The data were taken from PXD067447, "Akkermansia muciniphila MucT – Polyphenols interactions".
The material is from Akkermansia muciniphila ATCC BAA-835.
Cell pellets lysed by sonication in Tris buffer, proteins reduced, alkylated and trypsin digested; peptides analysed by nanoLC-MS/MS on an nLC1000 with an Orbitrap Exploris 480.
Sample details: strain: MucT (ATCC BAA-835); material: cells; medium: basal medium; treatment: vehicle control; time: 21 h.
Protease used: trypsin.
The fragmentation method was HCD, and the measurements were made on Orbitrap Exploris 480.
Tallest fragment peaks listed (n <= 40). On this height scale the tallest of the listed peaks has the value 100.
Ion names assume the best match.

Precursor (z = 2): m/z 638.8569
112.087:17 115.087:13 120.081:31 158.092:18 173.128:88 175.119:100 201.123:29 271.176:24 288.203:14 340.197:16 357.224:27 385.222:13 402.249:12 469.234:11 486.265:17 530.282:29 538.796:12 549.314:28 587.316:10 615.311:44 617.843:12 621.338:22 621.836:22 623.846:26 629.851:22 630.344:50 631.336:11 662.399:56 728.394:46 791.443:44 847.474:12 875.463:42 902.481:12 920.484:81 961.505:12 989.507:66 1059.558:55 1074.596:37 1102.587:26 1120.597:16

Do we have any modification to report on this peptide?
Nope.

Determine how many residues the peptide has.
A total of 10 residues.

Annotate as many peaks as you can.
y1 +R (175.119), y2 +L (288.203), y3 +N (402.249), y4 +F (549.314), y5 +L (662.399), y6 +E (791.443), y7 +E (920.484), y8++ +R (538.796), b2 +SL (201.123), b3 +R (357.224), b4 +E (486.265), b5 +E (615.311), b6 +L (728.394), b7 +F (875.463), b8 +N (989.507), b9 +L (1102.587), y1-NH3 (158.092), y2-NH3 (271.176), y3-NH3 (385.222), y7-H2O (902.481), y8-NH3 (1059.558), y8-NH3++ (530.282), b3-NH3 (340.197), a2 (173.128), a5 (587.316), a8 (961.505), a9 (1074.596), prec-H2O++ (629.851), prec-NH3++ (630.344), imm. R-NH3 (112.087), imm. F (120.081)

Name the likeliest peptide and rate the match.
SLREELFNLR
P(correct): 0.99

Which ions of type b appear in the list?
b2, b3, b4, b5, b6, b7, b8 and b9.

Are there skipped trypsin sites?
After R3; 1 in total.

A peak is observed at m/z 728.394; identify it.
That's b6 at m/z 728.394, in other words the first 6 residues (SLREEL), charge 1+.